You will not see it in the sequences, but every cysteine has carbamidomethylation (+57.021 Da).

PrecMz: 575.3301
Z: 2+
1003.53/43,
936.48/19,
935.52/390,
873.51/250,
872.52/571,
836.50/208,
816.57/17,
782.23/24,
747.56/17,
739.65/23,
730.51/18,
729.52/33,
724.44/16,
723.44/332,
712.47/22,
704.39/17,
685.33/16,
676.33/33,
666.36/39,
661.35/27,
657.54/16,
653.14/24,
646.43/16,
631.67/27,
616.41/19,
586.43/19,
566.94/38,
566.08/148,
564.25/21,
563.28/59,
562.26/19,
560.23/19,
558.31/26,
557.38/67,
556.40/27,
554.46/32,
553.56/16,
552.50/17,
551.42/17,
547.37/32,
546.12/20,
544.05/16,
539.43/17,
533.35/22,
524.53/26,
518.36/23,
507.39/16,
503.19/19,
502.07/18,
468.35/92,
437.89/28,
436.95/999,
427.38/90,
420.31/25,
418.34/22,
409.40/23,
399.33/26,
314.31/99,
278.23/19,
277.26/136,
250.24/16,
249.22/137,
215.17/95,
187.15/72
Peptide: TIVLGDYIQK
Confidence: 98%
Intensity explained: 35%
Bond coverage: 5 of 9
Order not fixed by the main ion series: T1-I2, D6-Q9
Interpreted peaks:
y5 666.36
y6 723.44
y7 836.50
y8 935.52
y8++ 468.35
b2 215.17
b3 314.31
b4 427.38
b9 1003.53
y4-H2O 533.35
b4-H2O 409.40
a2 187.15
a4 399.33
precursor-H2O++ 566.08
y6 M+1 724.44
y8 M+1 936.48

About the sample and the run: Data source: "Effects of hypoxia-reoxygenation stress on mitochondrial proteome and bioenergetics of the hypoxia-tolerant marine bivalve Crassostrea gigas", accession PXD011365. The sample was taken from Magallana gigas. The protease here was trypsin. Fragment masses are of low resolution, good to about 0.5 m/z.